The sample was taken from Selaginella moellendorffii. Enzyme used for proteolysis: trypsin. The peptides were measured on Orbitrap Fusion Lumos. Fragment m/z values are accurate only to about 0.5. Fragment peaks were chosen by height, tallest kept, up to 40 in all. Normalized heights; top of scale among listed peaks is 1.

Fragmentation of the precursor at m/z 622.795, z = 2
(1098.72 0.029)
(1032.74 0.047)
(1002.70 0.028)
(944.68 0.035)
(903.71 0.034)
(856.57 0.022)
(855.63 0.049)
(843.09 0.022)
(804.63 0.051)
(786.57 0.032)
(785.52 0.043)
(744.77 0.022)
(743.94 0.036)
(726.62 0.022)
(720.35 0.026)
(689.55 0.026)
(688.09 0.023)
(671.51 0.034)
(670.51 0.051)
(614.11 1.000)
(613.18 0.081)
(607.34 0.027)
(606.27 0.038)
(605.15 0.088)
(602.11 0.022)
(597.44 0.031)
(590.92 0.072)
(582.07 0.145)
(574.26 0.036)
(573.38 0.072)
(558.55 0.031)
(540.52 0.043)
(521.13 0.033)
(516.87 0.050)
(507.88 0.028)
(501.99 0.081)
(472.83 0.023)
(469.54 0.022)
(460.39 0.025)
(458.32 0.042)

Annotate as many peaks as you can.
{"460.39": "y4", "597.44": "y5", "726.62": "y6", "855.63": "y7", "1002.70": "y8", "501.99": "y8++", "785.52": "b6", "614.11": "precursor-H2O++"}

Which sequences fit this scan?
#1 EIM[+15.9949]EEHALEK, probability 99%

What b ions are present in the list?
b6.

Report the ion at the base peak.
m/z 614.11 corresponds to precursor-H2O++, i.e. the whole peptide after loss of water.

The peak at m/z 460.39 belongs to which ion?
The peak at m/z 460.39 belongs to y4, i.e. the last 4 residues (ALEK), charge 1+.

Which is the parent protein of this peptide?
p-coumaroyl shikimate/quinate 3'-hydroxylase (C3'H1-2, D8SCG3), residues 274 to 283 (not unique: other genes encoding it, 2).